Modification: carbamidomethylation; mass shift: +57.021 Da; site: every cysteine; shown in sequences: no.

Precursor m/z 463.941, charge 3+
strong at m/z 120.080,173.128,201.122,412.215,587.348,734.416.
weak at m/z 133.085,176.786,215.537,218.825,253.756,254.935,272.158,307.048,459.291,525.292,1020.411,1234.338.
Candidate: SLALISAFGALGAAK, probability 90%
Modified residues: none; Molecular formula: C64H108N16O18; Calculated monoisotopic mass: 1388.8028 Da; Explained intensity: 64%; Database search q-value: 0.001; From protein: TOG domain-containing protein (gcn-1, B3CJ34); Neutral mass: 1388.801 Da; Stretches of unproven order: S1-L2, L4-A7, G9-A10, L11-K15
Fragment ions: 120.080 immonium F; 587.348 y7; 173.128 a2; 734.416 y8; 201.122 b2; 272.158 b3; 459.291 y5

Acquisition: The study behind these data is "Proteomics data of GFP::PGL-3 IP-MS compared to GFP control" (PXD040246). Organism: Caenorhabditis elegans. Recorded for this sample: material: embryos; treatment: heat stress (26 °C); extract: GFP-Trap immunoprecipitation. Digest: trypsin. Acquisition details: instrument Orbitrap Exploris 480, fragmentation HCD.